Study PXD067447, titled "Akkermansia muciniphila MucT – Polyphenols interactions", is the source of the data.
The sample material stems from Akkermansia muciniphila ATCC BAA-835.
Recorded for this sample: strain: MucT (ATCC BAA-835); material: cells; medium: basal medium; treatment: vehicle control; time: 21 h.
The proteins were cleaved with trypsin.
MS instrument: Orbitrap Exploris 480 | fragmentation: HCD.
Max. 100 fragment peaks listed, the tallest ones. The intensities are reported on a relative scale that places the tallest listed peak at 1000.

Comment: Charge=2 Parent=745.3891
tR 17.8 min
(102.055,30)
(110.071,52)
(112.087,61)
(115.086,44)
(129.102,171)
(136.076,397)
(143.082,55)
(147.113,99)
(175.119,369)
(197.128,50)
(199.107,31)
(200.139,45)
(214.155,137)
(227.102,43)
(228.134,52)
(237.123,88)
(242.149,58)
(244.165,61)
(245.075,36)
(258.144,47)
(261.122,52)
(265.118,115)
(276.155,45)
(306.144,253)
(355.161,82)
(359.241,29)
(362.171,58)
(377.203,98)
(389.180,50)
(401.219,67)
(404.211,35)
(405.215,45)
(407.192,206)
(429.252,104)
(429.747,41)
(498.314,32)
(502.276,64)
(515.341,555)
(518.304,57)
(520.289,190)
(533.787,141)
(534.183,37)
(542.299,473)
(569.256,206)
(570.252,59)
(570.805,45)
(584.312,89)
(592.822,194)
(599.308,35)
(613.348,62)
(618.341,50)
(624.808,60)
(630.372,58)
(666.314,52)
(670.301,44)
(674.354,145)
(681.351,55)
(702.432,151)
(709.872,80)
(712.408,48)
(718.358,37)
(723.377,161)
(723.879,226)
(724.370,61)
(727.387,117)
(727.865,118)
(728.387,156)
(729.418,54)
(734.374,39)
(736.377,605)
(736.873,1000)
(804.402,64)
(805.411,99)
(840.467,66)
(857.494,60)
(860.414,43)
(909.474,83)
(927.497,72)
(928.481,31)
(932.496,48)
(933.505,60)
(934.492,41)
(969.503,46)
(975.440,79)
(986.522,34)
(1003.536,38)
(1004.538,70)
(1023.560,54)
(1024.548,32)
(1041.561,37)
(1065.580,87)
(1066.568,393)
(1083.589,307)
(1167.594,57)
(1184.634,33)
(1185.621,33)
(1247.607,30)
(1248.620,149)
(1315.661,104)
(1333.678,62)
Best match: AAYTPEQVDAIRR (99%)
Modifications: none; Elemental formula: C64H104N20O21; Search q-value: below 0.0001; From protein: Cytochrome c domain-containing protein (Amuc_1876, B2UN79); Position in protein: 761-773; Observed mass: 1488.764 Da; Residues the ladder does not order: P5-E6, Q7-V8, A10-R12
Fragment ions: 102.055 E immonium, 112.087 R-NH3 immonium, 115.086 a2, 136.076 Y immonium, 143.082 b2, 175.119 y1, 199.107 internal TP, 200.139 internal QV-CO, 227.102 internal PE, 228.134 internal QV, 237.123 internal YT-CO, 265.118 internal YT, 306.144 b3, 355.161 internal PEQ, 362.171 internal YTP, 389.180 b4-H2O, 407.192 b4, 429.252 y7++, 498.314 y4-NH3, 515.341 y4, 533.787 y9-NH3++, 542.299 y9++, 569.256 internal PEQVD, 584.312 y10-NH3++, 592.822 y10++, 630.372 y5, 674.354 y11++, 709.872 y12++, 712.408 y6-NH3, 736.873 precursor-NH3++, 840.467 y7-NH3, 857.494 y7, 860.414 b8, 969.503 y8-NH3, 975.440 b9, 1065.580 y9-H2O, 1066.568 y9-NH3, 1083.589 y9, 1184.634 y10, 1315.661 b12